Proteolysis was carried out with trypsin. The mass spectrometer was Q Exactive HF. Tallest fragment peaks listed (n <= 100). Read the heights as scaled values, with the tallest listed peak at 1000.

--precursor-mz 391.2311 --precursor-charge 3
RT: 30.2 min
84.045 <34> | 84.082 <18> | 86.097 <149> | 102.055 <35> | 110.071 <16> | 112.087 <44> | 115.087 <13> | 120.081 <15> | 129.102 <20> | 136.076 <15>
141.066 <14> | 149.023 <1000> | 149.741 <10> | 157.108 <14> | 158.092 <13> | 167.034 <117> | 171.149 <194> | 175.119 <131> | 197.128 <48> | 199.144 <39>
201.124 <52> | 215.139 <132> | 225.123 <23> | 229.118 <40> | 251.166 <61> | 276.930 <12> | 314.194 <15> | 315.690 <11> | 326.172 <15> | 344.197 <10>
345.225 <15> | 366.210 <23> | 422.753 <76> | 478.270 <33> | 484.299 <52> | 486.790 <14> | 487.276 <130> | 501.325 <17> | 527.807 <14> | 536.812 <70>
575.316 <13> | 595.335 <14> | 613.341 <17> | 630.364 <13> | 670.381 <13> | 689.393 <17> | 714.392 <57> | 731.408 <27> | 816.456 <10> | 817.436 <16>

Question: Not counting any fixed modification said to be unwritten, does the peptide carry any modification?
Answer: Yes. The peptide carries the following: deamidation on Q6.

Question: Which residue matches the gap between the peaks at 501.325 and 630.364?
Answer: gap=129.039; residue=glutamine (Q) with deamidation; residue mass=129.043

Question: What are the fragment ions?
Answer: 175.119 (y1+ +R), 501.325 (y4+ +GLR), 251.166 (y4++), 630.364 (y5+ +Q[+0.9840]), 315.690 (y5++), 731.408 (y6+ +T), 366.210 (y6++), 422.753 (y7++ +L), 487.276 (y8++ +E), 536.812 (y9++ +V), 199.144 (b2+ +VV), 157.108 (y1-H2O+), 158.092 (y1-NH3+), 314.194 (y2-NH3+), 484.299 (y4-NH3+), 613.341 (y5-NH3+), 714.392 (y6-NH3+), 478.270 (y8-H2O++), 527.807 (y9-H2O++), 171.149 (a2+), 84.045 (E-H2O immonium), 86.097 (L/I immonium), 102.055 (E immonium), 112.087 (R-NH3 immonium)

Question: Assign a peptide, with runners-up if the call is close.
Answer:
1. VVELTQ[+0.9840]GLRR [firm, 99%]

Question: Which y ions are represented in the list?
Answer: y1, y4, y5, y6, y7, y8 and y9.

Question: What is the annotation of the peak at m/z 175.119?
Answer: m/z 175.119 is labelled y1+, which refers to the last residue (R), charge 1+.